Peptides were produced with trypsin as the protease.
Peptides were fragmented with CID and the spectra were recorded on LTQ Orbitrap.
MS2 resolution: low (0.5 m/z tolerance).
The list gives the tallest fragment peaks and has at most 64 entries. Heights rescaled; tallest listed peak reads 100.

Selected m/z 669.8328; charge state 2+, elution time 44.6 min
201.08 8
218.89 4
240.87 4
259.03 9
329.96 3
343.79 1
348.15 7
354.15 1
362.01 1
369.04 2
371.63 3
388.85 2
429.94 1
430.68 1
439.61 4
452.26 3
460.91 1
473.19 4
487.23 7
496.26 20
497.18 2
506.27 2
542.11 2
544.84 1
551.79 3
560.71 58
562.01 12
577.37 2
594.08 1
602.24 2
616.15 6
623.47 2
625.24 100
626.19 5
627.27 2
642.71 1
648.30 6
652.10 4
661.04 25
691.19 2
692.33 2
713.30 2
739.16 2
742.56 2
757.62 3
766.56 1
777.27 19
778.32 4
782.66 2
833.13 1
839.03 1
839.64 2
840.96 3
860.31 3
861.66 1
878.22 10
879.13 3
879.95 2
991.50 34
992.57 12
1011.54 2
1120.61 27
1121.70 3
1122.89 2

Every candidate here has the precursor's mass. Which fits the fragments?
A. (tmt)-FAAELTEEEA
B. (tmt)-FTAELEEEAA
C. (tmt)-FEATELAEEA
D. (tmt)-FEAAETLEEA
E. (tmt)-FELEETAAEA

Final answer: D, (tmt)-FEAAETLEEA.

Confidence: near certain, 99%
Identified fragments:
m/z 218.89: y2
m/z 348.15: y3
m/z 562.01: y5
m/z 691.19: y6
m/z 648.30: b4
m/z 777.27: b5
m/z 878.22: b6
m/z 991.50: b7
m/z 1120.61: b8
m/z 201.08: y2-H2O
m/z 329.96: y3-H2O
m/z 860.31: b6-H2O
m/z 661.04: p-H2O 2+
m/z 778.32: b5 iso1
m/z 879.13: b6 iso1
m/z 992.57: b7 iso1
m/z 1121.70: b8 iso1